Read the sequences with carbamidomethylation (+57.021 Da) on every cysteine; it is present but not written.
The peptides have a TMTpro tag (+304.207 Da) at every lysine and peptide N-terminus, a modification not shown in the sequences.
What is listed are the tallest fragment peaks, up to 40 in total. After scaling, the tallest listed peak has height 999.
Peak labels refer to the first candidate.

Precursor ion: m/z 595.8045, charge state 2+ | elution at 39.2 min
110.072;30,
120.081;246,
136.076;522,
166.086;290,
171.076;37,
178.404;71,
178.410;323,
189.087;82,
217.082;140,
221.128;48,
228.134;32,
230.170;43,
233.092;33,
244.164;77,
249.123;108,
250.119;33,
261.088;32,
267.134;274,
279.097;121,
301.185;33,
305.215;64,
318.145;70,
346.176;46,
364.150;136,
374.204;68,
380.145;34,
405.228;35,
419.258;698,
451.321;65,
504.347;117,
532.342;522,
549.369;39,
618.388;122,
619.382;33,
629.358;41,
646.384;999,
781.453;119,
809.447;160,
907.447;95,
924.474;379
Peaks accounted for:
166.086	y(1) +F
267.134	y(2) +T
419.258	b(1) +N
532.342	b(2) +L
646.384	b(3) +N
809.447	b(4) +Y
924.474	b(5) +D
249.123	y(2)-H2O
364.150	y(3)-H2O
629.358	b(3)-NH3
907.447	b(5)-NH3
504.347	a(2)
618.388	a(3)
781.453	a(4)
189.087	internal-DT-CO
217.082	internal-DT
228.134	internal-LN
279.097	internal-YD
380.145	internal-YDT
120.081	imm. F
136.076	imm. Y
305.215	intact tag
Candidate: NLNYDTF
Chance of being right: 99%
Mods: only the fixed ones
Formula: C48[13C]7H80N10[15N]2O17
Calculated mass: 1189.5940 Da
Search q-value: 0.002
Precursor neutral mass: 1189.594 Da
Peptide ends: one end was not made by the enzyme

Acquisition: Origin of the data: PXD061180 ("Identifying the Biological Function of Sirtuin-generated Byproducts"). Species sampled: Homo sapiens. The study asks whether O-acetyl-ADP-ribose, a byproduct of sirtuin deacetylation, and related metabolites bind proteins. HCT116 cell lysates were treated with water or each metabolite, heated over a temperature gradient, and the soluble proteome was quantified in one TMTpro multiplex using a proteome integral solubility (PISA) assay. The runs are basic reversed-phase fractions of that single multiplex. The sample: strain: HCT116; material: cell lysate; extract: soluble fraction after 48-58 °C heat gradient; multiplexed treatments: water control, O-acetyl-ADP-ribose, ADP-ribose, nicotinamide, NAD, AMP (1 mM each). Peptides were generated by digestion with trypsin. Acquired on Orbitrap Fusion Lumos with HCD.